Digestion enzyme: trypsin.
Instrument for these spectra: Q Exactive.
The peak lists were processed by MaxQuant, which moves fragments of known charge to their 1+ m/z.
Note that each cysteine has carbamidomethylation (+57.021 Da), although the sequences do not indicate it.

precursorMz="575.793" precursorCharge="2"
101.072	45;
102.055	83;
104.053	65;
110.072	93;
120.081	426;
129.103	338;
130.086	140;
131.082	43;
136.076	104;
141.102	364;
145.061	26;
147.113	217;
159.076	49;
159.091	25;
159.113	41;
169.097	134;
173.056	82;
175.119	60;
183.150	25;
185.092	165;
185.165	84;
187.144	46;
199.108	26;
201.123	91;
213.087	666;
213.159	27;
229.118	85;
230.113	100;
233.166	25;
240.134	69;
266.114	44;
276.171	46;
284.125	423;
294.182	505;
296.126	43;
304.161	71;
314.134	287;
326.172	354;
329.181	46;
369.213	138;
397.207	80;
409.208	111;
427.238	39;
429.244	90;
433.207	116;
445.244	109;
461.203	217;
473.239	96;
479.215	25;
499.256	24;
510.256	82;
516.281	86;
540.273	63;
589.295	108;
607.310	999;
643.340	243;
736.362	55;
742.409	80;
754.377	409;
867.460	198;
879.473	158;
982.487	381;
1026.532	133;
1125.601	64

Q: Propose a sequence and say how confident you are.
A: APDLFPTDFK [confident]

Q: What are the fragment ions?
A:
| m/z | ion |
|---|---|
| 147.113 | y1 |
| 294.182 | y2 |
| 409.208 | y3 |
| 510.256 | y4 |
| 607.310 | y5 |
| 304.161 | y5(2+) |
| 754.377 | y6 |
| 867.460 | y7 |
| 982.487 | y8 |
| 540.273 | y9(2+) |
| 169.097 | b2 |
| 284.125 | b3 |
| 397.207 | b4 |
| 129.103 | y1-H2O |
| 130.086 | y1-NH3 |
| 276.171 | y2-H2O |
| 589.295 | y5-H2O |
| 736.362 | y6-H2O |
| 266.114 | b3-H2O |
| 141.102 | a2 |
| 369.213 | a4 |
| 185.092 | internal-PD-CO |
| 199.108 | internal-PT |
| 201.123 | internal-DL-CO |
| 213.087 | internal-PD |
| 229.118 | internal-DL |
| 296.126 | internal-PTD-H2O |
| 314.134 | internal-PTD |
| 326.172 | internal-PDL |
| 461.203 | internal-FPTD |
| 473.239 | internal-PDLF |
| 120.081 | immonium F |

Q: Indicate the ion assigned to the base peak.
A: m/z 607.310 represents y5, namely the last 5 residues (PTDFK), charge 1+.

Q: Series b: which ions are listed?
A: b2, b3 and b4.

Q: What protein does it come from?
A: Transcription initiation factor IIB (GTF2B, Q00403), residues 296 to 305.